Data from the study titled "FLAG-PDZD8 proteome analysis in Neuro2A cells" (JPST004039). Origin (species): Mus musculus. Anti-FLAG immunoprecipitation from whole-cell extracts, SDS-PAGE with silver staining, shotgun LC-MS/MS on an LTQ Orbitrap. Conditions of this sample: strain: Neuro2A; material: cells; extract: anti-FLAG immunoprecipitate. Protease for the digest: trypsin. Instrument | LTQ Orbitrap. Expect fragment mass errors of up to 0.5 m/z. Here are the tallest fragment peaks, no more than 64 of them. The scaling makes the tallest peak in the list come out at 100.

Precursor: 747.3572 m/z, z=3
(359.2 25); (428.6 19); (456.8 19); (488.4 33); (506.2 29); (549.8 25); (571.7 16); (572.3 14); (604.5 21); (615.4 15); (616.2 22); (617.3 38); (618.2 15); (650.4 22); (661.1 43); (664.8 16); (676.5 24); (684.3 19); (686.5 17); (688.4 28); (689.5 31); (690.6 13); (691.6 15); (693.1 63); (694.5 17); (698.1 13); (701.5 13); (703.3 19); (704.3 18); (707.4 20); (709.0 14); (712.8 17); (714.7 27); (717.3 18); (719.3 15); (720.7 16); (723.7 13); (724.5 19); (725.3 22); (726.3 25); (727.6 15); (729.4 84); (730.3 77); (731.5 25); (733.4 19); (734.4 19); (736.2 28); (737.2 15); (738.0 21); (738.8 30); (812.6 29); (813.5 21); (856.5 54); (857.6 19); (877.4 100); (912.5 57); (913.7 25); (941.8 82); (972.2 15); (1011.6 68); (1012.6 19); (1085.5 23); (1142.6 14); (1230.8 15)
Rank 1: (cam)-VRSSYYVVSGNDPAAEEPSR
Confidence in the match: 55%
Precursor neutral mass: 2239.050 Da
Assignments: 359.2: y3 | 456.8: b7^2 | 488.4: y4 | 549.8: b9^2 | 571.7: y11^2 | 615.4: y12^2 | 617.3: y5 | 618.2: y5 M+1 | 650.4: b5 | 664.8: y13^2 | 688.4: y6 | 693.1: b12^2 | 812.6: b15^2 | 856.5: y8 | 857.6: y8 M+1 | 877.4: y16^2 or b16^2 | 912.5: b7 | 941.8: b17^2 | 1011.6: b8 | 1012.6: b8 M+1 | 1085.5: y10 | 1142.6: y11